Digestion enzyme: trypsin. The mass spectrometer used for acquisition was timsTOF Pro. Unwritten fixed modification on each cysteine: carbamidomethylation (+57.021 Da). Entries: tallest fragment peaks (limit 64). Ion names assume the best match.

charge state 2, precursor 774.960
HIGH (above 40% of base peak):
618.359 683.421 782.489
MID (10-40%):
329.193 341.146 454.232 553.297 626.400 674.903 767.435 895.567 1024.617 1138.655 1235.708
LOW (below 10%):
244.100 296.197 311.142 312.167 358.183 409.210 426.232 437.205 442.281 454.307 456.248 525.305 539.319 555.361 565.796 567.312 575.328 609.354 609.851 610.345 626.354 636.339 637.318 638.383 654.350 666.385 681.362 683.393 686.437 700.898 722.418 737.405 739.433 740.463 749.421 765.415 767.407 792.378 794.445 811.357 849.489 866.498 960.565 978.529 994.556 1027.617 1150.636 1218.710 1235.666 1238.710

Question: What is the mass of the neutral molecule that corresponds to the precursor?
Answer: The value is 1547.905 Da, the product of (m/z − 1.00728) and 2.

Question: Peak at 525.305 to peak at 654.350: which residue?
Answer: A residue mass of 129.043, that of glutamate (E), matches the observed gap of 129.045.

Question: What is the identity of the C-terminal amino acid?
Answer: Arginine [R].

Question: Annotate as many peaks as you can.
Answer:
ion	m/z
y3 +GPR	329.193
y4 +I	442.281
y5 +I	555.361
y6 +A	626.400
y7 +G	683.421
y8 +V	782.489
y9 +L	895.567
y10 +E	1024.617
y11 +N	1138.655
y12 +P	1235.708
y12^2+	618.359
y13^2+ +L	674.903
b5	525.305
b6 +E	654.350
b7 +L	767.435
b8 +V	866.498
b10 +GA	994.556
y3-NH3	312.167
y12-H2O^2+	609.354
y12-NH3^2+	609.851
b3-H2O	296.197
b6-H2O	636.339
b6-NH3	637.318
b7-H2O	749.421
a6	626.354
a7	739.433
internal-PNE	341.146
internal-TLPN	426.232
internal-LPNE	454.232
internal-NELV	456.248
internal-PNELV	553.297

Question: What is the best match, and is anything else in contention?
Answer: VTLPNELVGAIIGPR (confidence 99%)